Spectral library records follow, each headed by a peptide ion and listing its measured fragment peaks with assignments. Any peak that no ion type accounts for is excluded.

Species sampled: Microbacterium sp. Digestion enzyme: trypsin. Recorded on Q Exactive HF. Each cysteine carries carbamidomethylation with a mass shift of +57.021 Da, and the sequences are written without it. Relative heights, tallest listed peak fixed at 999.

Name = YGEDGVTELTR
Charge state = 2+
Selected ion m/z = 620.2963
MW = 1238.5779
#	m/e	Intensity	annotation
1	86.097	422	imm L/I
2	102.055	290	imm E
3	136.076	999	imm Y
4	158.092	55	y1-NH3
5	173.129	106	internal VT-CO
6	175.119	506	y1
7	193.097	117	a2
8	197.128	225	internal LT-H2O
9	201.123	37	internal VT
10	215.139	330	internal LT
11	221.092	368	b2
12	227.066	56	internal ED-H2O
13	245.077	54	internal ED
14	276.167	50	y2
15	350.135	34	b3
16	389.250	49	y3
17	465.159	35	b4
18	500.283	40	y4-H2O
19	518.292	37	y4
20	718.404	102	y6
21	775.429	278	y7
22	890.449	240	y8
23	1019.495	62	y9
24	1076.522	256	y10
Confidence in the match: 99%

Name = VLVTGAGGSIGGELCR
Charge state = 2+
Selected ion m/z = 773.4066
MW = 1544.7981
#	m/e	Intensity	annotation
1	173.128	87	internal VT-CO
2	175.119	422	y1
3	185.165	629	a2
4	201.123	135	internal VT
5	213.160	999	b2
6	312.229	81	b3
7	691.320	585	y6
8	804.402	103	y7
9	891.439	95	y8
10	948.458	368	y9
11	1005.481	863	y10
12	1076.514	296	y11
13	1133.533	785	y12
14	1234.584	801	y13
15	1333.659	123	y14
Confidence in the match: 99%

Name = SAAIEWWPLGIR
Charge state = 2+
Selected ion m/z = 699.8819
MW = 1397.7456
#	m/e	Intensity	annotation
1	159.076	640	b2
2	159.091	142	imm W
3	175.119	191	y1
4	230.114	999	b3
5	555.361	686	y5
6	741.440	596	y6
7	927.525	759	y7
Confidence in the match: 99%